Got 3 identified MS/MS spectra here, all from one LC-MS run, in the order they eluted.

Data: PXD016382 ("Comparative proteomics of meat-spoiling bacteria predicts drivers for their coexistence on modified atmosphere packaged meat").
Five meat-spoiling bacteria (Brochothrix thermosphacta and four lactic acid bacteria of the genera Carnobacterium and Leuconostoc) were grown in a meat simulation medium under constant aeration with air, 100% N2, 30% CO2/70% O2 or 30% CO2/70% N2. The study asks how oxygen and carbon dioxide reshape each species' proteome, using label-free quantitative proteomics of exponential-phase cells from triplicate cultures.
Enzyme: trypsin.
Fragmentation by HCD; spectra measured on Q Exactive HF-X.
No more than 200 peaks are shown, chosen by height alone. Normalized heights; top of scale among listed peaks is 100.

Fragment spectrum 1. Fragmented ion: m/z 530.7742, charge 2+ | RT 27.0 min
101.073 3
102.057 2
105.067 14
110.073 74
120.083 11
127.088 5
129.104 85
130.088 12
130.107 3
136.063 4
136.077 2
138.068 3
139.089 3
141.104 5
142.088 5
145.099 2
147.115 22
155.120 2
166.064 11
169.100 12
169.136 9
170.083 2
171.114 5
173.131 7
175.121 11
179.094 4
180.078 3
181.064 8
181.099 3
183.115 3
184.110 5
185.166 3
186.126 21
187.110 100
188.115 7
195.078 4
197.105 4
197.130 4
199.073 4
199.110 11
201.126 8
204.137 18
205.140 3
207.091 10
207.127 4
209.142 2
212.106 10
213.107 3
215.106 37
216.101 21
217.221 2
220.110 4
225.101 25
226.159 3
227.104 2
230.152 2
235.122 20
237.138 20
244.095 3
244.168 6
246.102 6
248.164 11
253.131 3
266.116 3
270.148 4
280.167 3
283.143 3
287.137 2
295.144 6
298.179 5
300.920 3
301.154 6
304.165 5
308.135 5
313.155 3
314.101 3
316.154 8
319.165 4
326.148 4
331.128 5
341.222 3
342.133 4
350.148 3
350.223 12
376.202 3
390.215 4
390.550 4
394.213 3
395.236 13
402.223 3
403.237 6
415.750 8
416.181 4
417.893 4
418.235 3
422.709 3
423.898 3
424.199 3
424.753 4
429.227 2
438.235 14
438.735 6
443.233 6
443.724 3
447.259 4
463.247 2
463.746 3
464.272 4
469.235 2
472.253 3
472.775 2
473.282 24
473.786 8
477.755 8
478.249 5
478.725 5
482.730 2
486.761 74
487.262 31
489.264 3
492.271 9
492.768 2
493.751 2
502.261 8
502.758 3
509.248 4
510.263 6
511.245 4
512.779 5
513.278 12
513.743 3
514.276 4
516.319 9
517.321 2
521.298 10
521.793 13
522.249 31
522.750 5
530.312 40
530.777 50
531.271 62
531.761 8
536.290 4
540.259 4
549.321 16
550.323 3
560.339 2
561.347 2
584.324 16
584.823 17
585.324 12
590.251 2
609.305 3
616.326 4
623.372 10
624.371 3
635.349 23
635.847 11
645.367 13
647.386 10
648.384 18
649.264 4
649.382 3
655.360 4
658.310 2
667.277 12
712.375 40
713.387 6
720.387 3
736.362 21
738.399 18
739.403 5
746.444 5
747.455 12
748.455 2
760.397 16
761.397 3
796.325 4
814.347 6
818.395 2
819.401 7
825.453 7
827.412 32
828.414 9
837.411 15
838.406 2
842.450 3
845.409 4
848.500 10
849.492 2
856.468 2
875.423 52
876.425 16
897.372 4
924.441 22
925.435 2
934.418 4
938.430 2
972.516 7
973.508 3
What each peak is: 175.12 = y1; 304.17 = y2; 403.24 = y3; 516.32 = y4; 645.37 = y5; 760.40 = y6; 875.42 = y7; 502.26 = y8²⁺; 186.13 = b2; 301.15 = b3; 416.18 = b4; 658.31 = b6; 443.72 = b8²⁺; 287.14 = y2-NH3; 493.75 = y8-NH3²⁺; 169.10 = b2-NH3; 283.14 = b3-H2O; 530.78 = prec²⁺; 102.06 = E immonium; 502.76 = y8²⁺ M+1; 517.32 = y4 M+1; 761.40 = y6 M+1; 876.43 = y7 M+1
Suggested sequence: GKDDELVER, 0.90
PTMs: none
Chemical formula: C43H73N13O18
From protein: Deoxyribose-phosphate aldolase (deoC, A0AAW9JNJ1)
Probable co-eluting peptide: HSTPEDFTK/2 at m/z 531.25, with 147.12 = y1; 225.10 = b2; 248.16 = y2; 326.15 = b3; 395.24 = y3; 510.26 = y4; 667.28 = b6; 736.36 = y6; 814.35 = b7; 837.41 = y7; 924.44 = y8

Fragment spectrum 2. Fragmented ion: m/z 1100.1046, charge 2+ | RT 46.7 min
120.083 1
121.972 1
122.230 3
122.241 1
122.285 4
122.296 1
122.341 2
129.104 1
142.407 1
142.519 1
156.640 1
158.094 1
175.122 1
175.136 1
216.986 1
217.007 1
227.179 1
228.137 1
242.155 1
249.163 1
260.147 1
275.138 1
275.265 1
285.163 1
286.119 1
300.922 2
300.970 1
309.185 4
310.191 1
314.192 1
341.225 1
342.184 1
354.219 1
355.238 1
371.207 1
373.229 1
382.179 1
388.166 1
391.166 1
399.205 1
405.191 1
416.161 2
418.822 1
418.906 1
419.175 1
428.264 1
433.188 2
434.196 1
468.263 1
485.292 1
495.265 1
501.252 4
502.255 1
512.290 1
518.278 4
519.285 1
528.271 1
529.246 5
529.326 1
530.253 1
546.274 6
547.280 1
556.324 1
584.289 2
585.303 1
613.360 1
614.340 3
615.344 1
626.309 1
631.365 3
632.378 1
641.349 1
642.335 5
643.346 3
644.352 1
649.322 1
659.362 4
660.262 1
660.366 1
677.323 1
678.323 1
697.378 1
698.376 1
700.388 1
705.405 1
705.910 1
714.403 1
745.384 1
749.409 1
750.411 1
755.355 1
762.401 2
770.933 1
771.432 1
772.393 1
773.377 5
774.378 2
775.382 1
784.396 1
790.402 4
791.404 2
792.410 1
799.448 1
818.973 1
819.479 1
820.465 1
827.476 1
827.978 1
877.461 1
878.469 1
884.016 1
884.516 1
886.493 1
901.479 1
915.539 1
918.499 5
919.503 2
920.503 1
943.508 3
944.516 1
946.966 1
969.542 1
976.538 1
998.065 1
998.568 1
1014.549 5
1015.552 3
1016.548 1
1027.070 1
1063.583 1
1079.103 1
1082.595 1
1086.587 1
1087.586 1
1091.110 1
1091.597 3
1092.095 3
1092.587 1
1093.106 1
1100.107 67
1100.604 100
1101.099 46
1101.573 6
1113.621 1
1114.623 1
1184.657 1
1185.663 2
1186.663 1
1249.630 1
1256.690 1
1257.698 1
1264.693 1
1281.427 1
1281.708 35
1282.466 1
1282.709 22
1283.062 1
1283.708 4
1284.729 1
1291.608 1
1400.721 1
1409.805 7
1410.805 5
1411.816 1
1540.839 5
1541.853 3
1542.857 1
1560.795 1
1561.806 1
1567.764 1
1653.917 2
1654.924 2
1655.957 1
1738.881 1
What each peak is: 175.12 = y1; 428.26 = y4; 485.29 = y5; 556.32 = y6; 799.45 = y9; 886.49 = y10; 943.51 = y11; 1014.55 = y12; 1113.62 = y13; 1184.66 = y14; 1281.71 = y15; 641.35 = y15²⁺; 1409.81 = y16; 705.41 = y16²⁺; 1540.84 = y17; 770.93 = y17²⁺; 1653.92 = y18; 827.48 = y18²⁺; 884.02 = y19²⁺; 969.54 = y21²⁺; 998.07 = y22²⁺; 433.19 = b5; 546.27 = b6; 659.36 = b7; 790.40 = b8; 918.50 = b9; 1086.59 = b11; 1185.66 = b12; 1256.69 = b13; 1400.72 = b15; 158.09 = y1-NH3; 354.22 = y3-NH3; 468.26 = y5-NH3; 1264.69 = y15-NH3; 762.40 = y17-NH3²⁺; 416.16 = b5-NH3; 528.27 = b6-H2O; 529.25 = b6-NH3; 642.34 = b7-NH3; 772.39 = b8-H2O; 773.38 = b8-NH3; 901.48 = b9-NH3; 877.46 = b20-H2O²⁺; 405.19 = a5; 518.28 = a6; 631.37 = a7; 1091.11 = prec-H2O²⁺; 1091.60 = prec-NH3²⁺; 1100.11 = prec²⁺; 227.18 = internal-IL; 228.14 = internal-NI; 242.16 = internal-AVA; 260.15 = internal-MK; 286.12 = internal-GGGN; 341.23 = internal-NIL; 342.18 = internal-GGNI; 373.23 = internal-LMK; 120.08 = F immonium; 434.20 = b5 M+1; 519.29 = a6 M+1; 530.25 = b6-NH3 M+1; 547.28 = b6 M+1; 660.37 = b7 M+1; 705.91 = y16²⁺ M+1; 771.43 = y17²⁺ M+1; 774.38 = b8-NH3 M+1; 775.38 = b8-NH3 M+2; 791.40 = b8 M+1; 792.41 = b8 M+2; 827.98 = y18²⁺ M+1; 884.52 = y19²⁺ M+1; 919.50 = b9 M+1; 920.50 = b9 M+2; 944.52 = y11 M+1; 998.57 = y22²⁺ M+1; 1015.55 = y12 M+1; 1016.55 = y12 M+2; 1087.59 = b11 M+1; 1092.10 = prec-NH3²⁺ M+1; 1092.59 = prec-NH3²⁺ M+2; 1100.60 = prec²⁺ M+1; 1101.10 = prec²⁺ M+2; 1114.62 = y13 M+1; 1186.66 = b12 M+1; 1257.70 = b13 M+1; 1282.71 = y15 M+1; 1283.71 = y15 M+2; 1410.81 = y16 M+1; 1411.82 = y16 M+2; 1541.85 = y17 M+1; 1542.86 = y17 M+2; 1654.92 = y18 M+1
Suggested sequence: FGGGNILMKPAVAGSGVSAGGPVR, 0.99
PTMs: none
Chemical formula: C96H159N29O28S

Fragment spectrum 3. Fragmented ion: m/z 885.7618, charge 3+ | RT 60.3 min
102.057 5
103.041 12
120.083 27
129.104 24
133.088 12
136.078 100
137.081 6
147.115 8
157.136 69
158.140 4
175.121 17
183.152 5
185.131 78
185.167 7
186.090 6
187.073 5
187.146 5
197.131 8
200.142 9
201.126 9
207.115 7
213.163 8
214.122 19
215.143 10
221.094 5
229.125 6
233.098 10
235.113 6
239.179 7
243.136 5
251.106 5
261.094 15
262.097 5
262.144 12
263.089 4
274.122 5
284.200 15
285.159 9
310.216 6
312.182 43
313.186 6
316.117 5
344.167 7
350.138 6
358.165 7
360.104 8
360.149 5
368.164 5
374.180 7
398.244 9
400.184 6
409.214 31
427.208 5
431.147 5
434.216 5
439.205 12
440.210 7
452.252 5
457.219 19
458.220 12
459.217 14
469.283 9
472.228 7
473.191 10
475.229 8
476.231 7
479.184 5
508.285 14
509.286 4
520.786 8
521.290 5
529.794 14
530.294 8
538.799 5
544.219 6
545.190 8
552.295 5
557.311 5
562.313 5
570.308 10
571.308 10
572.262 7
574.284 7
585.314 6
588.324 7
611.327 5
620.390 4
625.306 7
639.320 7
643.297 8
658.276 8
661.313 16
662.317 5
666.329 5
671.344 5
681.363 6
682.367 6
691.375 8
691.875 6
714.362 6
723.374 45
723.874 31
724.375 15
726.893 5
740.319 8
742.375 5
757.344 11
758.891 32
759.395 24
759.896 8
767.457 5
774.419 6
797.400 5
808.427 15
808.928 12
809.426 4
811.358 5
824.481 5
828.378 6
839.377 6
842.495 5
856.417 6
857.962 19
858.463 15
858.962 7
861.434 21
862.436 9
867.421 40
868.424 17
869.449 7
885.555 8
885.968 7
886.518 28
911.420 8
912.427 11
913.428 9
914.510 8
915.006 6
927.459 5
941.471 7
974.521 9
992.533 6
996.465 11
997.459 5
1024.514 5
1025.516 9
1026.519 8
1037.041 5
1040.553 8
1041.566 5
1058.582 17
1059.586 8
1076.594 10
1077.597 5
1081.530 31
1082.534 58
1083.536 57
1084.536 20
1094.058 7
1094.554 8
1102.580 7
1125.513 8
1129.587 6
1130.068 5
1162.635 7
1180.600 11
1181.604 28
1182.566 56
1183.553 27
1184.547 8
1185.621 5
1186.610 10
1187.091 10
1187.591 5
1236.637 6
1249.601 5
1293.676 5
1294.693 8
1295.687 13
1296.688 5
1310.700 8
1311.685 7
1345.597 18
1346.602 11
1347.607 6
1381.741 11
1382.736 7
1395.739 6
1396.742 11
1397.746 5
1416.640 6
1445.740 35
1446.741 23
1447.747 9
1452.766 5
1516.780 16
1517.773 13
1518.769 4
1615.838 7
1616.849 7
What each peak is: 147.12 = y1; 262.14 = y2; 409.21 = y3; 508.29 = y4; 639.32 = y5; 867.42 = y7; 434.22 = y7²⁺; 996.47 = y8; 1125.51 = y9; 1345.60 = y11; 1416.64 = y12; 229.13 = b2; 842.50 = b8; 1076.59 = b10; 538.80 = b10²⁺; 1310.70 = b12; 129.10 = y1-H2O; 620.39 = b6-H2O; 767.46 = b7-H2O; 824.48 = b8-H2O; 1058.58 = b10-H2O; 529.79 = b10-H2O²⁺; 611.33 = b11-H2O²⁺; 1293.68 = b12-NH3; 102.06 = a1; 201.13 = a2; 316.12 = internal-GEE; 350.14 = internal-YGE; 360.15 = internal-PMM; 439.21 = internal-FGFS; 459.22 = internal-PMMV; 479.18 = internal-YGEE; 562.31 = internal-PIFGF; 120.08 = F immonium; 136.08 = Y immonium; 137.08 = Y immonium M+1; 440.21 = internal-FGFS M+1; 509.29 = y4 M+1; 530.29 = b10-H2O²⁺ M+1; 868.42 = y7 M+1; 1059.59 = b10-H2O M+1; 1077.60 = b10 M+1; 1346.60 = y11 M+1; 1347.61 = y11 M+2
Suggested sequence: EVAKPIFGFSYAYGEEPMMVFDK, 0.90
PTMs: none
Chemical formula: C125H179N25O35S2
From protein: NADH:ubiquinone reductase (non-electrogenic) (RAK27_12665, A0AAW9KBH1)
Probable co-eluting peptide: AIVNADDEIVVAPVM(+15.99)QLSLSFDHR/3 at m/z 885.80, with 175.12 = y1; 185.13 = b2; 284.20 = b3; 312.18 = y2; 398.24 = b4; 427.21 = y3; 469.28 = b5; 574.28 = y4; 661.31 = y5; 861.43 = y7; 941.47 = b9; 974.52 = y8; 1102.58 = y9; 1445.74 = y12; 1516.78 = y13